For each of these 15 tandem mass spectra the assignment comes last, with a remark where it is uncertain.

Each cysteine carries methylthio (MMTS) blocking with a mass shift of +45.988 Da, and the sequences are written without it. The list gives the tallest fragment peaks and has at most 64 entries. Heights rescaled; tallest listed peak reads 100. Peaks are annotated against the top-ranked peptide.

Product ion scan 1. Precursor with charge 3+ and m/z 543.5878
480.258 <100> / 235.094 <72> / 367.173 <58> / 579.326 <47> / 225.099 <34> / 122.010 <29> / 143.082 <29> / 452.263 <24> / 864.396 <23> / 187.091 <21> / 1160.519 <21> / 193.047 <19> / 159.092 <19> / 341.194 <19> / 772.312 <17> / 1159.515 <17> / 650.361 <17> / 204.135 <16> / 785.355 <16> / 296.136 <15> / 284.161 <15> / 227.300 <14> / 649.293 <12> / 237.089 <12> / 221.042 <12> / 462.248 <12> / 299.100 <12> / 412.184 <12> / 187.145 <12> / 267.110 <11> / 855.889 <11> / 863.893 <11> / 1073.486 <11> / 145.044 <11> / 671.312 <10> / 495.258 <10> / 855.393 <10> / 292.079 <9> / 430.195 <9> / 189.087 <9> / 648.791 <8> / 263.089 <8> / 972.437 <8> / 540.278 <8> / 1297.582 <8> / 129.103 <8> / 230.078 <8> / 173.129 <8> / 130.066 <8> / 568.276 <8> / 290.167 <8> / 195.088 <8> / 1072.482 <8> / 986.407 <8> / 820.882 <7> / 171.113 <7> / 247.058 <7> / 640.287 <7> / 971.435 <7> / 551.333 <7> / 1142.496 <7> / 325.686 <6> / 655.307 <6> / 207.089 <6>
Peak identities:
y4 495.258
y6 +CQ 772.312
y8 +DV 986.407
b2 +ND 230.078
b4 +SI 430.195
y1-H2O 129.103
b3-H2O 299.100
b4-H2O 412.184
Match: NDSIIVDVCQGQYK with an M+1 precursor
Posterior probability: 85%
Explained intensity: 8%

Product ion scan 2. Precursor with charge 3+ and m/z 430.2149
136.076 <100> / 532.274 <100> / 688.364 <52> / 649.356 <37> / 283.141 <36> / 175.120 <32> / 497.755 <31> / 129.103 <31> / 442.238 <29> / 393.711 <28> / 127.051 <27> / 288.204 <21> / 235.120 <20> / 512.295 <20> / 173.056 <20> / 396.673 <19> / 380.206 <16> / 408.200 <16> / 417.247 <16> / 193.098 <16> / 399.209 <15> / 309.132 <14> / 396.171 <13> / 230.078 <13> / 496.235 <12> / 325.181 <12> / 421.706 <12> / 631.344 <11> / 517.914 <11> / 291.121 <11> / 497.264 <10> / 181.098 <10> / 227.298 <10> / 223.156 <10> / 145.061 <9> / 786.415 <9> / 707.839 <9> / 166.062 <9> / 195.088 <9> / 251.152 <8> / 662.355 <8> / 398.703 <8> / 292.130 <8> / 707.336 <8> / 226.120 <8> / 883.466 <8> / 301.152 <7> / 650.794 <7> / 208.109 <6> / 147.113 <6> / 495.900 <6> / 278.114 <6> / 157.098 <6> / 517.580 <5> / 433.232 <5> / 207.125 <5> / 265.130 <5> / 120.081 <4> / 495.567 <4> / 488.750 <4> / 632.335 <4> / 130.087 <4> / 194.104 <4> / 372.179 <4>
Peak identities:
y1 +R 175.120
y3 +SH 399.209
y4 +L 512.295
y5 +H 649.356
y5++ 325.181
y6 +H 786.415
y6++ 393.711
y7 +P 883.466
y7++ 442.238
b3 +GGY 278.114
y5-H2O 631.344
y7-H2O++ 433.232
y8-H2O++ 497.264
y8-NH3++ 497.755
internal-PHH 372.179
imm(Y) 136.076
Match: GGYQPHHLSHR
Posterior probability: 99%
Explained intensity: 35%

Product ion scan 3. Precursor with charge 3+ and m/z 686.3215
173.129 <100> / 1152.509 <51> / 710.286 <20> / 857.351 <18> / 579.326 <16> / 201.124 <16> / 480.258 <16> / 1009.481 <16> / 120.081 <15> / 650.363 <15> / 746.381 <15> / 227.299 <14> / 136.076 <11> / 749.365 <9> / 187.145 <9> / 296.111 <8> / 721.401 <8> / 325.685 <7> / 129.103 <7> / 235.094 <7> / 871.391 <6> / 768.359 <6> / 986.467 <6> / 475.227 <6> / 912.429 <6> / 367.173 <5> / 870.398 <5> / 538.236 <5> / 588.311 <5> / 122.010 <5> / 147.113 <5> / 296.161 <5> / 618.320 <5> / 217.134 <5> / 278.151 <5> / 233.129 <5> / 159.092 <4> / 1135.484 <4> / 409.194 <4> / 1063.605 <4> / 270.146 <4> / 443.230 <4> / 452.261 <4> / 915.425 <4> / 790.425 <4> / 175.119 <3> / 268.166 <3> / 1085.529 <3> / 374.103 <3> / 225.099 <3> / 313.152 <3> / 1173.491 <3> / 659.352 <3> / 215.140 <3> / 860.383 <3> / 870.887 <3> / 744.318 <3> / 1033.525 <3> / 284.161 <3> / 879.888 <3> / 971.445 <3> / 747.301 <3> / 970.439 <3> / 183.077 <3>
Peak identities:
y1 +R 175.119
y4 +GNE 475.227
y5 +I 588.311
y6 +A 659.352
y7 +S 746.381
y10 +SSI 1033.525
b6 747.301
b7 +L 860.383
b3-H2O 374.103
imm(Y) 136.076
Match: EDM(ox)LNQLYSSISAIGNER with an M+1 precursor
Posterior probability: 40%
Next best: EDM(ox)LN(deam)QLYSSISAIGNER (prob. 30%); EDM(ox)LNQ(deam)LYSSISAIGNER (prob. 10%)

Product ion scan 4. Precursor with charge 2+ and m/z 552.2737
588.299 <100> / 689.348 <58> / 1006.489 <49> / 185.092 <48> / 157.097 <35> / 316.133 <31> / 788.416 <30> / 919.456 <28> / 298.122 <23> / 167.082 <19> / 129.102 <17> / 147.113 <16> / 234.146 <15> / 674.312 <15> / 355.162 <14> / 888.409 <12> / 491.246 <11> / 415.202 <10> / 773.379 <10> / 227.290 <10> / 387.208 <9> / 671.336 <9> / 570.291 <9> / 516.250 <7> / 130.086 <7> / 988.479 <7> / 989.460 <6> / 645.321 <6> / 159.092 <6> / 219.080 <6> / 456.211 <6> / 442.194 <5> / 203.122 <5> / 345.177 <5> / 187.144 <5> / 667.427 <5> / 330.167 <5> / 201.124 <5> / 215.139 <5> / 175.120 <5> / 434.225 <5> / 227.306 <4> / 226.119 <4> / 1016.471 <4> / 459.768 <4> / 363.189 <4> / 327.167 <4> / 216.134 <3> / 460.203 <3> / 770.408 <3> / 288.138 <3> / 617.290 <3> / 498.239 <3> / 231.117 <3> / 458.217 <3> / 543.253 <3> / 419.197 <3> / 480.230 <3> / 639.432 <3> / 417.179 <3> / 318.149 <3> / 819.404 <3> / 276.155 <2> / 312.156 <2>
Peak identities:
y1 +K 147.113
y2 +S 234.146
y3 +E 363.189
y4 +A 434.225
y5 +G 491.246
y6 +P 588.299
y7 +T 689.348
y7++ 345.177
y8 +V 788.416
y9 +M 919.456
y10 +S 1006.489
b2 +PS 185.092
b3 +M 316.133
b4 +V 415.202
b5 +T 516.250
y1-H2O 129.102
y1-NH3 130.086
y2-H2O 216.134
y6-H2O 570.291
y7-H2O 671.336
y8-H2O 770.408
y10-H2O 988.479
y10-NH3 989.460
b2-H2O 167.082
b3-H2O 298.122
b5-H2O 498.239
a2 157.097
a3 288.138
a4 387.208
internal-VT 201.124
internal-MV-CO 203.122
internal-SM 219.080
internal-PGA 226.119
internal-MV 231.117
internal-SMV 318.149
internal-TPGA 327.167
internal-PGAE 355.162
internal-SMVT 419.197
internal-PGAES 442.194
Match: PSMVTPGAESK
Posterior probability: 99%
Explained intensity: 83%

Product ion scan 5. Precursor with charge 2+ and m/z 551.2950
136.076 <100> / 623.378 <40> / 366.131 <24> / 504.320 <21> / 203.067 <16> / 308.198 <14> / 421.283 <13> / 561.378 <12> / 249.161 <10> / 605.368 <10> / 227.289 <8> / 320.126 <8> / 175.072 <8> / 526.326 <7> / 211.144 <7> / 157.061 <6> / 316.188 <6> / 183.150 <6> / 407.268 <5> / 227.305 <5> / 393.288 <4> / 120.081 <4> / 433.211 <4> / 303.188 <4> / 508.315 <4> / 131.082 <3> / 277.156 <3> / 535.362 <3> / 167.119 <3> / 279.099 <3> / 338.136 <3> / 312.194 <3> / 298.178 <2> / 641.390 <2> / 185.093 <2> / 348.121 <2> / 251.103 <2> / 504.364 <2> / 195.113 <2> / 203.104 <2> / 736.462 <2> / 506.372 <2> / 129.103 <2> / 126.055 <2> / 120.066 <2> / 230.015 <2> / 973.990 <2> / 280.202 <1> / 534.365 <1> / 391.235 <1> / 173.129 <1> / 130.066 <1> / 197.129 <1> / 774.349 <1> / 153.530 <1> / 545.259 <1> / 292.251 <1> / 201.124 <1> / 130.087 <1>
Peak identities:
y1 +T 120.066
y2 +T(-h2o) 203.104
y3 +L 316.188
y5 +PI 526.326
y6 +P 623.378
y7 +L 736.462
b2 +SD 203.067
b3 +Y 366.131
y2-H2O 185.093
y3-H2O 298.178
y5-H2O 508.315
y6-H2O 605.368
b3-H2O 348.121
a2 175.072
a3 338.136
internal-PP-CO 167.119
internal-LP-CO 183.150
internal-PP 195.113
internal-LT(-h2o) 197.129
internal-LP 211.144
internal-YL-CO 249.161
internal-DY-CO 251.103
internal-YL 277.156
internal-DY 279.099
internal-LPP 308.198
internal-PILT(-h2o) 407.268
internal-LPPI 421.283
internal-PPILT(-h2o) 504.320
imm(Y) 136.076
Match: SDYLPPILT(-h2o)T
Posterior probability: 75%
Next best: SDYLPPILTT(-h2o) (prob. 10%)

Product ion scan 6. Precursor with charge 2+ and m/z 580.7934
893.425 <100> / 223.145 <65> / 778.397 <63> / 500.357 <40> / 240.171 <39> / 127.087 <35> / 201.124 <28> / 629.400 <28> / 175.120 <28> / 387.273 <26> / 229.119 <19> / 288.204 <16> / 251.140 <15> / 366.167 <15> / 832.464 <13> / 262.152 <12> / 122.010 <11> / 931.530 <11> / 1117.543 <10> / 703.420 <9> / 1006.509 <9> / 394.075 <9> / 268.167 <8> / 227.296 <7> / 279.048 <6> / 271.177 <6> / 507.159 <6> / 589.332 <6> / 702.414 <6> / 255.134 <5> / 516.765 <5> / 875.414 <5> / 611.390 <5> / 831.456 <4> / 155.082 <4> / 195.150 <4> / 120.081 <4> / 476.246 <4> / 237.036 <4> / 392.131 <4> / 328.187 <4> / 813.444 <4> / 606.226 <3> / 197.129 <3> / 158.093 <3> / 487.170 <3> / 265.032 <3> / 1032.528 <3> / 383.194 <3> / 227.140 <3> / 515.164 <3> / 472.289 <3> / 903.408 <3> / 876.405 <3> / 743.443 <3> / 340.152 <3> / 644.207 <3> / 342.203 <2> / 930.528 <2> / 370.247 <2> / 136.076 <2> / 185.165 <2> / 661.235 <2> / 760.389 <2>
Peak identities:
y1 +R 175.120
y2 +I 288.204
y3 +V 387.273
y4 +L 500.357
y5 +E 629.400
y6 +C 778.397
y7 +D 893.425
y8 +L 1006.509
b1 +(+26)-Q 155.082
b2 +L 268.167
b3 +D 383.194
b5 +CE 661.235
y1-NH3 158.093
y2-NH3 271.177
y3-NH3 370.247
y5-H2O 611.390
y6-H2O 760.389
y7-H2O 875.414
y7-NH3 876.405
b2-NH3 251.140
b3-NH3 366.167
b4-NH3 515.164
b5-NH3 644.207
a1 127.087
a2 240.171
internal-LD-CO 201.124
internal-LD 229.119
internal-DC-CO 237.036
internal-DC 265.032
internal-CE 279.048
internal-ELV 342.203
internal-CEL 392.131
internal-DCE 394.075
internal-LDCE 507.159
Match: (+26)-QLDCELVIR
Posterior probability: 45%
Next best: (+26)-QLDCEIVIR (prob. 45%)

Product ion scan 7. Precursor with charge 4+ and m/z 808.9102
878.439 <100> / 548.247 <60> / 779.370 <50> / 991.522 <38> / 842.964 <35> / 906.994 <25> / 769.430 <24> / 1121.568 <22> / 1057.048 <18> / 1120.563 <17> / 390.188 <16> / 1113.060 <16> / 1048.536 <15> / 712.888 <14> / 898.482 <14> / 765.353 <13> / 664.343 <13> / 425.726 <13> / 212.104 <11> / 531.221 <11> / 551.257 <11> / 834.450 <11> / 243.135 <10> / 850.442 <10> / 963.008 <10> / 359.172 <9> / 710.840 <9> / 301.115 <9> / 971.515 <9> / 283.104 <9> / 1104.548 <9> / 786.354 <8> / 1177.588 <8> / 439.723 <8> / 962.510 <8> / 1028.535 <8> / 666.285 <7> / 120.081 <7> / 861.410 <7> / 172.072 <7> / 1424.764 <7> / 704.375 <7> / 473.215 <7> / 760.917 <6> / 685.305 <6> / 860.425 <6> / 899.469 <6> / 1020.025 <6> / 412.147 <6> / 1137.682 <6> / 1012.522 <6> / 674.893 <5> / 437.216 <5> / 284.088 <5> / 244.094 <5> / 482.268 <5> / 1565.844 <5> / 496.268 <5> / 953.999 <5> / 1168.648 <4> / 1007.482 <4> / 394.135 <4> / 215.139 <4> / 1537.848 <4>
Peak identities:
y21++ 1057.048
y22++ +E 1121.568
b7 779.370
b8 +V 878.439
b9 +L 991.522
b10 +E 1120.563
y10-NH3 1048.536
y19-H2O++ 963.008
y20-H2O++ 1012.522
y22-NH3++ 1113.060
b8-H2O 860.425
a8 850.442
imm(F) 120.081
Match: (carb)-ATVATYEVLEAVTTVSSGTPFASFVASLDQK
Posterior probability: 30%

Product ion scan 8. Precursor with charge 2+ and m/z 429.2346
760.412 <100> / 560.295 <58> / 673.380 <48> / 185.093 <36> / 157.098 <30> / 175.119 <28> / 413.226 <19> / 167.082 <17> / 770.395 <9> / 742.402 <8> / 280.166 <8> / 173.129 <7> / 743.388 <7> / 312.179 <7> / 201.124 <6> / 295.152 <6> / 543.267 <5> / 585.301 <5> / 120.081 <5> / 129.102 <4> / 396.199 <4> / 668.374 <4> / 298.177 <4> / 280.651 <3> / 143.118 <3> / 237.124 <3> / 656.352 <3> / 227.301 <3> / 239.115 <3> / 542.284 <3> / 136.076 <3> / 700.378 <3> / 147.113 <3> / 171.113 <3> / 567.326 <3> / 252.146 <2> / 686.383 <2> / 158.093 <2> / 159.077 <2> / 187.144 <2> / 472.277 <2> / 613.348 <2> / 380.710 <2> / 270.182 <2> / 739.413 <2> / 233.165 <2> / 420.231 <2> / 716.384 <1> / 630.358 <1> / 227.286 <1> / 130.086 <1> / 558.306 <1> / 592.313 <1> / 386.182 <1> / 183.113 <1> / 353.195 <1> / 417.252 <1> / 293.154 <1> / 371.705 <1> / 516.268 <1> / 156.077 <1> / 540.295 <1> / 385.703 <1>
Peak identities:
y1 +R 175.119
y2 +H 312.179
y3 +T 413.226
y4 +F 560.295
y4++ 280.651
y5 +I 673.380
y6 +S 760.412
y6++ 380.710
b2 +PS 185.093
b3 +I 298.177
y1-NH3 158.093
y2-NH3 295.152
y3-NH3 396.199
y4-H2O 542.284
y4-NH3 543.267
y5-NH3 656.352
y6-H2O 742.402
y6-NH3 743.388
y6-H2O++ 371.705
b2-H2O 167.082
b3-H2O 280.166
a2 157.098
a3 270.182
precursor-H2O++ 420.231
internal-SI-CO 173.129
internal-SI-H2O 183.113
internal-SI 201.124
internal-TH 239.115
internal-FTH 386.182
imm(F) 120.081
Match: PSIFTHR
Posterior probability: 99%
Explained intensity: 85% | Protein: Small ribosomal subunit protein eS1z (RPS3AA, Q9CAV0)

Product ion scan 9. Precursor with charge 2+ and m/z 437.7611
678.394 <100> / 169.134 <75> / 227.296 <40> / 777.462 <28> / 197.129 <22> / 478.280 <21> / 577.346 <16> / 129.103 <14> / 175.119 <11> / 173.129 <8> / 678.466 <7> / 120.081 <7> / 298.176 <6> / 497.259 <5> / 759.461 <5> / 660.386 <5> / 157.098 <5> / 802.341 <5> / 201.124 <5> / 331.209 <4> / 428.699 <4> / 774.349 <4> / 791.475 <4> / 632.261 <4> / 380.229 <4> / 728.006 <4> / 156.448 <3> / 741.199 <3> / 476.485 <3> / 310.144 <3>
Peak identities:
y1 +R 175.119
y4 +VGF 478.280
y5 +V 577.346
y6 +T 678.394
y7 +V 777.462
b2 +PV 197.129
b3 +T 298.176
y6-H2O 660.386
y7-H2O++ 380.229
a2 169.134
internal-VG-CO 129.103
internal-VG 157.098
internal-VT-CO 173.129
internal-VT 201.124
imm(F) 120.081
Match: PVTVVGFR
Posterior probability: 99%
Explained intensity: 77%

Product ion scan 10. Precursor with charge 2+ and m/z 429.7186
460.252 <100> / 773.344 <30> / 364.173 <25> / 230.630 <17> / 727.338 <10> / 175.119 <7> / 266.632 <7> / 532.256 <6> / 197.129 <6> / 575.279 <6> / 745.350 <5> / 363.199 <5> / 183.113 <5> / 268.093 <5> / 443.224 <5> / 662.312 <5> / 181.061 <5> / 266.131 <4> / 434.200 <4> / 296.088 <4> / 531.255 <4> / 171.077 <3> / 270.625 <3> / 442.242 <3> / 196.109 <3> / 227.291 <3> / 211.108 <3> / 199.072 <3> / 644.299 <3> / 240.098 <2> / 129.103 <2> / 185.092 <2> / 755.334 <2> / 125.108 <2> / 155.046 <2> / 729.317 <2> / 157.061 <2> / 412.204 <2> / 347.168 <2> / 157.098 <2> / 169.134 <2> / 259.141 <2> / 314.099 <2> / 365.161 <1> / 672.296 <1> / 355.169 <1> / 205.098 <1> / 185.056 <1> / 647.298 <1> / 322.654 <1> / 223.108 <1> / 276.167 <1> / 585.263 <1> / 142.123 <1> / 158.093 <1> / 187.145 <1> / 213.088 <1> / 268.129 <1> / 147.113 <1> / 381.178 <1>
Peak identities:
y1 +R 175.119
y2 +T 276.167
y3 +S 363.199
y4 +P 460.252
y4++ 230.630
y5 +D 575.279
y6 +S 662.312
y7 +T(-h2o) 745.350
b2 +LT(-h2o) 197.129
y1-NH3 158.093
y2-NH3 259.141
y4-H2O 442.242
y4-NH3 443.224
y6-H2O 644.299
y6-H2O++ 322.654
y7-H2O 727.338
y7-H2O++ 364.173
b4-H2O 381.178
a2 169.134
internal-PS-CO 157.098
internal-T(-h2o)S 171.077
internal-PS 185.092
internal-DP 213.088
Match: LT(-h2o)SDPSTR
Posterior probability: 90%
Explained intensity: 64%

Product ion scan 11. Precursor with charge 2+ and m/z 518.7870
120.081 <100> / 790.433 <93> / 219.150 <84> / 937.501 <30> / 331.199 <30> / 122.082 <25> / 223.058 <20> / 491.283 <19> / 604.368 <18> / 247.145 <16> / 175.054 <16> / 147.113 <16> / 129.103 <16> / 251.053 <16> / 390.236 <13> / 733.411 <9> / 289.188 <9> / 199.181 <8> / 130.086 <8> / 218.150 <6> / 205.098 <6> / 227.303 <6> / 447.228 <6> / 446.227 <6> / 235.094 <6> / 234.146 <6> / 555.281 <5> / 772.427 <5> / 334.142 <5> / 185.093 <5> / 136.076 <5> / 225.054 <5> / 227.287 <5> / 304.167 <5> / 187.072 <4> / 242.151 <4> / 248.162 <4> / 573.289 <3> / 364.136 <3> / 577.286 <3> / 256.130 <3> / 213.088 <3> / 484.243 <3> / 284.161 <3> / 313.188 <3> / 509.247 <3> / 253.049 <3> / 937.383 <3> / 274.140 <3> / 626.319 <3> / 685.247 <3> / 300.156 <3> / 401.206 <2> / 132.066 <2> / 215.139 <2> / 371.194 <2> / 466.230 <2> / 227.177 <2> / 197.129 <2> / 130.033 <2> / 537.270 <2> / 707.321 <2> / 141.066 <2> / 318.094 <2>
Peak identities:
y1 +K 147.113
y2 +A 218.150
y3 +A 289.188
y4 +T 390.236
y5 +T 491.283
y6 +I 604.368
y7 +E 733.411
y8 +G 790.433
y9 +F 937.501
b2 +VF 247.145
b3 +G 304.167
y1-H2O 129.103
y1-NH3 130.086
y8-H2O 772.427
a2 219.150
internal-GE 187.072
internal-IT-H2O 197.129
internal-FG 205.098
internal-IT 215.139
internal-TTA-H2O 256.130
internal-TTA 274.140
internal-GEI 300.156
internal-FGE 334.142
internal-GEIT 401.206
internal-FGEI 447.228
imm(F) 120.081
Match: VFGEITTAAK
Posterior probability: 99%
Explained intensity: 68% | Protein: S-adenosylmethionine synthase 3 (METK3, Q9SJL8)

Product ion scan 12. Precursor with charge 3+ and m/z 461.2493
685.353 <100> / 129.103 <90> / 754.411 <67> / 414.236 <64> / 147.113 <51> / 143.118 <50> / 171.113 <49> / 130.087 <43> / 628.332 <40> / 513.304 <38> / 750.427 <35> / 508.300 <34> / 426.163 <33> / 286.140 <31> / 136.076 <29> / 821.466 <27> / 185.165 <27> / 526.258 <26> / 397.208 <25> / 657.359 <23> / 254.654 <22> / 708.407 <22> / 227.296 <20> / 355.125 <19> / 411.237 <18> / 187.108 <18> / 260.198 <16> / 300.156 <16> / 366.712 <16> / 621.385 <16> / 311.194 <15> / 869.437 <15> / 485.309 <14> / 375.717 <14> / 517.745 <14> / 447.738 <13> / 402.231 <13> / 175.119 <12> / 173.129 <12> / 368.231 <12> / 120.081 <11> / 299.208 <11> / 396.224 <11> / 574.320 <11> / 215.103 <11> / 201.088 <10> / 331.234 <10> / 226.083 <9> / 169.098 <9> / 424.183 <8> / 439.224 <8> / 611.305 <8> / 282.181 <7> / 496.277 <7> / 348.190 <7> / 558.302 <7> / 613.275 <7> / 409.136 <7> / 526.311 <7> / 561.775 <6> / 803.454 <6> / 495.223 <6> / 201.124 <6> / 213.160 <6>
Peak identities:
y1 +K 147.113
y2 +L 260.198
y3 +A 331.234
y5 +NE 574.320
y6 +T(-h2o) 657.359
y7 +P 754.411
y8 +D 869.437
b3 +KGL 299.208
b4 +D 414.236
b5 +V 513.304
b6 +D 628.332
b10++ 526.258
b11++ +A 561.775
y1-H2O 129.103
y1-NH3 130.087
b2-NH3 169.098
b3-NH3 282.181
b4-H2O 396.224
b4-NH3 397.208
b5-NH3 496.277
b6-NH3 611.305
b10-NH3++ 517.745
a5 485.309
internal-GLD 286.140
internal-PT(-h2o)NE 424.183
internal-PT(-h2o)NEA 495.223
Match: KGLDVDPT(-h2o)NEALK
Posterior probability: 85%
Explained intensity: 47%

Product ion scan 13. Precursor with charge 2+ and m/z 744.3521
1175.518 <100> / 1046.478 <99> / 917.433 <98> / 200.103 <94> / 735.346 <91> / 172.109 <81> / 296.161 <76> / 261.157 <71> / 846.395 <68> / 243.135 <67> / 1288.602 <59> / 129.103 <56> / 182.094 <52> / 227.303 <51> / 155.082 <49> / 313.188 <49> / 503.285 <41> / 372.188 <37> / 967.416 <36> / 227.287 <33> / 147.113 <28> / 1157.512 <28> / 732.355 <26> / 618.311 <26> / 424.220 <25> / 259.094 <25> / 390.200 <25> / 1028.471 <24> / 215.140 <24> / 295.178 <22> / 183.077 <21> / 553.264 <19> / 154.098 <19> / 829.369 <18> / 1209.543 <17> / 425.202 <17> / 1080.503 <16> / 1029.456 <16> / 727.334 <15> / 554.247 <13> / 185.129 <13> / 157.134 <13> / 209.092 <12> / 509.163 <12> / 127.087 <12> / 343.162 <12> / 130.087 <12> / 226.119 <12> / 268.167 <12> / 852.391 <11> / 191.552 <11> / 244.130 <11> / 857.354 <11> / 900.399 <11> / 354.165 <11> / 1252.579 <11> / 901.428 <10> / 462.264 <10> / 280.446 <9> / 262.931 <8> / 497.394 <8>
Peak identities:
y1 +K 147.113
y2 +N 261.157
y3 +E 390.200
y4 +L 503.285
y5 +D 618.311
y6 +N 732.355
y7 +N 846.395
y8 +A 917.433
y9 +E 1046.478
y10 +E 1175.518
y11 +L 1288.602
b2 +QA 200.103
b3 +L 313.188
y1-H2O 129.103
y1-NH3 130.087
y2-NH3 244.130
y3-H2O 372.188
y7-NH3 829.369
y8-NH3 900.399
y9-H2O 1028.471
y9-NH3 1029.456
y10-H2O 1157.512
b2-H2O 182.094
b2-NH3 183.077
b3-H2O 295.178
b3-NH3 296.161
b4-H2O 424.220
b4-NH3 425.202
b5-H2O 553.264
b5-NH3 554.247
b8-H2O 852.391
b9-H2O 967.416
b10-H2O 1080.503
b11-H2O 1209.543
a2 172.109
precursor-H2O++ 735.346
internal-AL-CO 157.134
internal-AL 185.129
internal-LE-CO 215.140
internal-LE 243.135
internal-EE 259.094
internal-NDL 343.162
Match: QALEEANNDLENK
Posterior probability: 99%
Explained intensity: 84% | Protein: Keratin, type I cytoskeletal 9 (KRT9, P35527)

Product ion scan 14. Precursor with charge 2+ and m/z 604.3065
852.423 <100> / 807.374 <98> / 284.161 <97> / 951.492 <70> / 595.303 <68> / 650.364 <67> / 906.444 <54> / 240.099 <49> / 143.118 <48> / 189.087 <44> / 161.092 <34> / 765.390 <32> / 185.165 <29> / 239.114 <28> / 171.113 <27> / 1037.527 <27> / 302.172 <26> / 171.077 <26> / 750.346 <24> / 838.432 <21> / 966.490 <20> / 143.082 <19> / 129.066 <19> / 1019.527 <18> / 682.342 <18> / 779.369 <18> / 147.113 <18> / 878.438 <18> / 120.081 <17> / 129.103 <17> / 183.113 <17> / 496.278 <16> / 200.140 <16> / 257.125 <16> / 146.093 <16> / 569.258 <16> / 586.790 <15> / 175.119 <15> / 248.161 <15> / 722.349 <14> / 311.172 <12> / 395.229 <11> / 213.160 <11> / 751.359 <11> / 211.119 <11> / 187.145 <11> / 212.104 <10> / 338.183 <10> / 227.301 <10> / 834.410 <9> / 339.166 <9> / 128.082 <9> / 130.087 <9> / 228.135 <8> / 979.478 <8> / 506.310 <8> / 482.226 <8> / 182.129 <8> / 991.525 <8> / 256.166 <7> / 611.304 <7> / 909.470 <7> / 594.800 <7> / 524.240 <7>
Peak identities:
y1 +R 175.119
y4 +ALF 506.310
y6 +GS 650.364
y7 +D 765.390
y8 +S 852.423
y9 +V 951.492
b2 +QQ 257.125
y8-H2O 834.410
b2-H2O 239.114
b2-NH3 240.099
b3-H2O 338.183
b3-NH3 339.166
precursor-H2O++ 595.303
imm(F) 120.081
Match: QQVSDGSALFR
Posterior probability: 99%
Explained intensity: 33%

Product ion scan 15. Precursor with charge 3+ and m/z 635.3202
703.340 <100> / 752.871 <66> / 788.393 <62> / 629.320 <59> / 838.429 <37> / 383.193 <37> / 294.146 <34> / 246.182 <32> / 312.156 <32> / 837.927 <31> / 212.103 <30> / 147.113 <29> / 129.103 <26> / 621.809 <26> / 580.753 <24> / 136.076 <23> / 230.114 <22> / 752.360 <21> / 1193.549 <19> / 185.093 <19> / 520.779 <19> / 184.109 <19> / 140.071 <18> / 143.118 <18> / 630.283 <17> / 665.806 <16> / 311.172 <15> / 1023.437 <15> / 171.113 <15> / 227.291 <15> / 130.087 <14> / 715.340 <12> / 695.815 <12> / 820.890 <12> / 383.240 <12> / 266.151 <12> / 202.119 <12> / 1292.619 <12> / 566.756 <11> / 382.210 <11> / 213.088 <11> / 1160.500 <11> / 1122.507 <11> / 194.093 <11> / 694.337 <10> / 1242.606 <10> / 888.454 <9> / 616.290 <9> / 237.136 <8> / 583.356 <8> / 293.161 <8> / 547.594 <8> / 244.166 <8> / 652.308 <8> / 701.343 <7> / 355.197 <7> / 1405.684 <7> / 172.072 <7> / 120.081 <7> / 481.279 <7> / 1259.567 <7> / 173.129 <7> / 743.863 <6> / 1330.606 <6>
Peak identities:
y1 +K 147.113
y2 +V 246.182
y3 +H 383.240
y5 +SL 583.356
y9++ 520.779
y11 +SD 1242.606
y11++ 621.809
y12 +Y 1405.684
y12++ 703.340
y13++ +V 752.871
y14++ +A 788.393
y15++ +V 837.927
y16++ +T 888.454
b2 +QT 230.114
y1-H2O 129.103
y1-NH3 130.087
y12-H2O++ 694.337
y13-H2O++ 743.863
b2-H2O 212.103
b2-NH3 213.088
b3-H2O 311.172
b3-NH3 312.156
b4-H2O 382.210
b4-NH3 383.193
b5-H2O 481.279
b13-H2O++ 695.815
b14-H2O++ 752.360
b15-H2O++ 820.890
a2 202.119
precursor-H2O+++ 629.320
internal-VA-CO 143.118
internal-VA 171.113
internal-HV 237.136
imm(Y) 136.076
y15++ M+1 838.429
Match: QTVAVYSDADRDSLHVK
Posterior probability: 99%
Explained intensity: 70%

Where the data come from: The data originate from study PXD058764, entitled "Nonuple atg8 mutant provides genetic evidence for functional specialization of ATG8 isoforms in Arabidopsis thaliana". The sample was prepared from Arabidopsis thaliana. Sample details: strain: Col-0; material: seedlings, 7-day-old; extract: streptavidin pull-down of biotinylated proteins, on-bead trypsin digest. Digestion: trypsin. Spectra were acquired by HCD fragmentation; the instrument was Orbitrap Exploris 480.